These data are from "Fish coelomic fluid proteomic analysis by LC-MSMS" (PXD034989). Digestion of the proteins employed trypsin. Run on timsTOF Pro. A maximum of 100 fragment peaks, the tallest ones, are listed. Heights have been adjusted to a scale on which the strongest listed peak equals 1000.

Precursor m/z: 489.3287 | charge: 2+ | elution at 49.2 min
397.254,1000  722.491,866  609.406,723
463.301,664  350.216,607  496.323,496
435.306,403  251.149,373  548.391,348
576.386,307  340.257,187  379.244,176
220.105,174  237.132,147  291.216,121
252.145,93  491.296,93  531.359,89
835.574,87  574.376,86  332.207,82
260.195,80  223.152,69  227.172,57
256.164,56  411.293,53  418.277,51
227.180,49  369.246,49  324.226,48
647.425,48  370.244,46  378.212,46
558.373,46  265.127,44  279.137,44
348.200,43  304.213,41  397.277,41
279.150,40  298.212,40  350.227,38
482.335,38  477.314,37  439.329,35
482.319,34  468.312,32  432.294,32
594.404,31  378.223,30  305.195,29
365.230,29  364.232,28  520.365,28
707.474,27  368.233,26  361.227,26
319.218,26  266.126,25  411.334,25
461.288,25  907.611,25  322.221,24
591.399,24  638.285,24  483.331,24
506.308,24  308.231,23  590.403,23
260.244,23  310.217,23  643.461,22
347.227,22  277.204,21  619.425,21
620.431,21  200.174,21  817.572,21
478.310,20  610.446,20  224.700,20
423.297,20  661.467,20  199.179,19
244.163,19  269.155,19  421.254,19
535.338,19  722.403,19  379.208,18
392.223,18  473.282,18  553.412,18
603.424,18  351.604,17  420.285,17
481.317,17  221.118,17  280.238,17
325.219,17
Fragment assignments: 260.195 is y2+, 397.254 is y3+, 496.323 is y4+, 609.406 is y5+, 722.491 is y6+, 835.574 is y7+, 256.164 is b3+, 369.246 is b4+, 482.335 is b5+, 379.244 is y3-H2O+, 478.310 is y4-H2O+, 298.212 is int(ALL), 340.257 is int(LLL), 350.216 is int(LVH), 411.293 is int(ALLL), 439.329 is int(LLLV), 463.301 is int(LLVH)
Assignment: AALLLVHLK
Estimated confidence: 99%
Molecular formula: C47H84N12O10 | Calculated monoisotopic mass: 976.6433 Da | Share of listed intensity explained: 54% | Bonds covered: 6 of 8 | Observed mass: 976.643 Da